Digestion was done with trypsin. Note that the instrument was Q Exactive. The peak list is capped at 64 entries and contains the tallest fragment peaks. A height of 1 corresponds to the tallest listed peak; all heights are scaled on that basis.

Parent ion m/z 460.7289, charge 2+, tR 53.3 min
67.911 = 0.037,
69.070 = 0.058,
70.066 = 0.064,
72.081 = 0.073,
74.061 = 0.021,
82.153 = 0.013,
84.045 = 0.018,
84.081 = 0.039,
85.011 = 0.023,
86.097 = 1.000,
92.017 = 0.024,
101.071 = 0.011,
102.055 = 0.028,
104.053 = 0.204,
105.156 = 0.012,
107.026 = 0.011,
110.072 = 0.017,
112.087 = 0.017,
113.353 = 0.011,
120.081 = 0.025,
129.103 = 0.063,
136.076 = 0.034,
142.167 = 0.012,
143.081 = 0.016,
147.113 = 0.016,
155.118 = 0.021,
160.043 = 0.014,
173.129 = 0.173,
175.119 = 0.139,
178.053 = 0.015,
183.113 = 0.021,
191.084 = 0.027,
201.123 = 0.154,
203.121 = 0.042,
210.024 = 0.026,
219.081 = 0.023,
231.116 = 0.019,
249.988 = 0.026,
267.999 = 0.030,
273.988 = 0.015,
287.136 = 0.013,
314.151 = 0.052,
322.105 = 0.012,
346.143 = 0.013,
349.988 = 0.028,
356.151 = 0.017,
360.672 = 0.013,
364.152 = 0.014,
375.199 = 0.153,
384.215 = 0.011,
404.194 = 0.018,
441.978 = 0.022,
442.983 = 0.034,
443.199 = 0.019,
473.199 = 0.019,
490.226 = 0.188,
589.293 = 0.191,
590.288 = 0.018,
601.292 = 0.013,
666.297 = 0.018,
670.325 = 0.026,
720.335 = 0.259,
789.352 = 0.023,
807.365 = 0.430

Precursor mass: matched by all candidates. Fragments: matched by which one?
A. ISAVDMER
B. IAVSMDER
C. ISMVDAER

Candidate C, ISMVDAER.

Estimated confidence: high
Interpreted peaks: 72.08 [V immonium], 84.05 [E-18 immonium], 86.10 [L/I immonium], 102.06 [E immonium], 104.05 [M immonium], 112.09 [R-17 immonium], 173.13 [a2], 175.12 [y1], 183.11 [b2-18], 191.08 [int(SM-28)], 201.12 [b2], 203.12 [int(MV-28)], 219.08 [int(SM)], 231.12 [int(MV)], 287.14 [y2-17], 314.15 [b3-18], 346.14 [int(MVD)], 360.67 [y6^2], 375.20 [y3], 473.20 [y4-17], 490.23 [y4], 589.29 [y5], 720.34 [y6], 789.35 [y7-18], 807.37 [y7]